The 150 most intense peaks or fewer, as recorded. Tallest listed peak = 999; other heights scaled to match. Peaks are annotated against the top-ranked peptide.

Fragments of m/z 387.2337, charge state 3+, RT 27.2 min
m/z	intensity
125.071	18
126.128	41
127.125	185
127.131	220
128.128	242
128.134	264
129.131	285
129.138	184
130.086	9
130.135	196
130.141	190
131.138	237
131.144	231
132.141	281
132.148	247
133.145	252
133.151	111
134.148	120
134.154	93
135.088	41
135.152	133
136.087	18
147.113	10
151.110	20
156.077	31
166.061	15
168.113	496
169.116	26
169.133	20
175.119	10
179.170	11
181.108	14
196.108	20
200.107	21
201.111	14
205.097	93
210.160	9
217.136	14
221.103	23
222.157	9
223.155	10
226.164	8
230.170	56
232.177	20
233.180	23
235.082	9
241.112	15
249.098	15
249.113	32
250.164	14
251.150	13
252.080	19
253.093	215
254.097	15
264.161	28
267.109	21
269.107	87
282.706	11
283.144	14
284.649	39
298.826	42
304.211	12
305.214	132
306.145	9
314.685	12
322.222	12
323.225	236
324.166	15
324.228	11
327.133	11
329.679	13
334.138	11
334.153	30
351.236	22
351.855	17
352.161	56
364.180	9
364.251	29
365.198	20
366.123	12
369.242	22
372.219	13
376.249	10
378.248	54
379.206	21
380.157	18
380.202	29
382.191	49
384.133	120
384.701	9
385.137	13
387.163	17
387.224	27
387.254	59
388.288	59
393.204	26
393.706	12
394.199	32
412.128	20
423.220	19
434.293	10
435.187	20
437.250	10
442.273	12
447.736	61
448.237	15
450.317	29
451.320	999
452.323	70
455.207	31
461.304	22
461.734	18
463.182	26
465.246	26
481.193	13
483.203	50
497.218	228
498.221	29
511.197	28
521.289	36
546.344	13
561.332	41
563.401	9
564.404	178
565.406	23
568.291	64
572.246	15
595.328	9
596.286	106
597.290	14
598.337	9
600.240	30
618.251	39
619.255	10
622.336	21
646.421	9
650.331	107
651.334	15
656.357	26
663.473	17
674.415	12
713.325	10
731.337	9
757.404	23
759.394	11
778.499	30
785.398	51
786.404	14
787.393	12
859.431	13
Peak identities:
ion	m/z
reporter	126.128
reporter	127.125
reporter	127.131
reporter	128.128
reporter	128.134
reporter	129.131
reporter	129.138
reporter	130.135
reporter	130.141
reporter	131.138
reporter	131.144
reporter	132.141
reporter	132.148
reporter	133.145
reporter	133.151
reporter	134.148
reporter	134.154
reporter	135.152
a2	217.136
y1^2	226.164
b4^2	249.113
y2^2	282.706
tag ion	305.214
internal HDV	352.161
b3-H2O	364.180
b3	382.191
internal MHD	384.133
internal MHD M+1	385.137
y1-NH3	434.293
y1	451.320
y1 M+1	452.323
internal HDVI	465.246
internal MHDV	483.203
b4	497.218
b4 M+1	498.221
y2	564.404
y2 M+1	565.406
a5	568.291
b5	596.286
b5 M+1	597.290
y3	663.473
y4	778.499
Call: IMHDVIK[TMTpro]
How sure: 80%
Alternatives: something else, 20%

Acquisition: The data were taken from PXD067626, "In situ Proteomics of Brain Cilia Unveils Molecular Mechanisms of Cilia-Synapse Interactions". Origin (species): Mus musculus. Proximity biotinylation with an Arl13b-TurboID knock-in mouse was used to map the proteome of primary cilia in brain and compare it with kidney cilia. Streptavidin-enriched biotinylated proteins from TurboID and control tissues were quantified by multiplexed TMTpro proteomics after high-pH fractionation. Experimental condition: extract: streptavidin-enriched biotinylated proteins; fraction: fraction 4. The protease used was trypsin. Fragmentation was done with HCD.